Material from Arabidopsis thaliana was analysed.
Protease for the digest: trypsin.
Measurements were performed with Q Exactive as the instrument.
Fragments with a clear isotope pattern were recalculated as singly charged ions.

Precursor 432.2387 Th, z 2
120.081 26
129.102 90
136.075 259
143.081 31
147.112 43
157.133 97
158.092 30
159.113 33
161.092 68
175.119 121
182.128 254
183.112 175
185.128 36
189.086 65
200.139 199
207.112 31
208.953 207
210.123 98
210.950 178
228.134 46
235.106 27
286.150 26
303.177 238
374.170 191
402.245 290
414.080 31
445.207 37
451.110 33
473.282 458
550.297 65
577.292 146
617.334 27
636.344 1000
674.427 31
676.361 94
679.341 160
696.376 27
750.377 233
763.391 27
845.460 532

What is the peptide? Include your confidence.
QVYAVGAR
Confidence in the match: near certain, 99%

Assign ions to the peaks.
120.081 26 ?
129.102 90 ?
136.075 259 Imm-Y
143.081 31 ?
147.112 43 ?
157.133 97 ?
158.092 30 y1-NH3
159.113 33 ?
161.092 68 ?
175.119 121 y1
182.128 254 ?
183.112 175 ?
185.128 36 ?
189.086 65 ?
200.139 199 a2
207.112 31 int. YA-CO
208.953 207 ?
210.123 98 b2-H2O
210.950 178 ?
228.134 46 b2
235.106 27 int. YA
286.150 26 y3-NH3
303.177 238 y3
374.170 191 b3-NH3
402.245 290 y4
414.080 31 ?
445.207 37 b4-NH3
451.110 33 ?
473.282 458 y5
550.297 65 ?
577.292 146 ?
617.334 27 ?
636.344 1000 y6
674.427 31 ?
676.361 94 ?
679.341 160 ?
696.376 27 ?
750.377 233 ?
763.391 27 ?
845.460 532 ?

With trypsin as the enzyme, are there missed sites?
Missed cleavages: none.

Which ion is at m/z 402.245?
The ion at m/z 402.245 is y4, corresponding to the last 4 residues (VGAR), charge 1+.

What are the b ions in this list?
b2.